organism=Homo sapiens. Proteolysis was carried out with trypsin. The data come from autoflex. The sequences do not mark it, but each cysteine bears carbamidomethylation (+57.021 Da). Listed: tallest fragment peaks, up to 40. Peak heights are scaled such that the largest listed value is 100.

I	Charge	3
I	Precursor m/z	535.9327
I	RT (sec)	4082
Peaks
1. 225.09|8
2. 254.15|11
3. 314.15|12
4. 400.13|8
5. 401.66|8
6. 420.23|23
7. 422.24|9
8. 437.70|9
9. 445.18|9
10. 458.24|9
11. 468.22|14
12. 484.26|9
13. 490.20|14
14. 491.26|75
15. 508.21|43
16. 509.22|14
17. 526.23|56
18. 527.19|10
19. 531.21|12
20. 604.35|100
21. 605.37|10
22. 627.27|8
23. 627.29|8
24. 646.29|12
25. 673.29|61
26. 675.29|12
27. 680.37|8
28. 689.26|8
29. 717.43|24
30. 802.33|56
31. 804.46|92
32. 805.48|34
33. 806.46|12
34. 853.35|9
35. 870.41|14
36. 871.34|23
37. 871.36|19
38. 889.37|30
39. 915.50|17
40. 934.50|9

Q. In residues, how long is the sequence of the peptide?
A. Its length is 14 residues.

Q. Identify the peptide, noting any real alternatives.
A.
* HSAETFESLLACLK: 99%

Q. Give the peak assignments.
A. 420.23 = y3, 491.26 = y4, 604.35 = y5, 717.43 = y6, 804.46 = y7, 526.23 = b5, 673.29 = b6, 802.33 = b7, 401.66 = b7^2, 889.37 = b8, 445.18 = b8^2, 915.50 = y8-H2O, 508.21 = b5-H2O, 871.36 = b8-H2O, 458.24 = int(LLAC)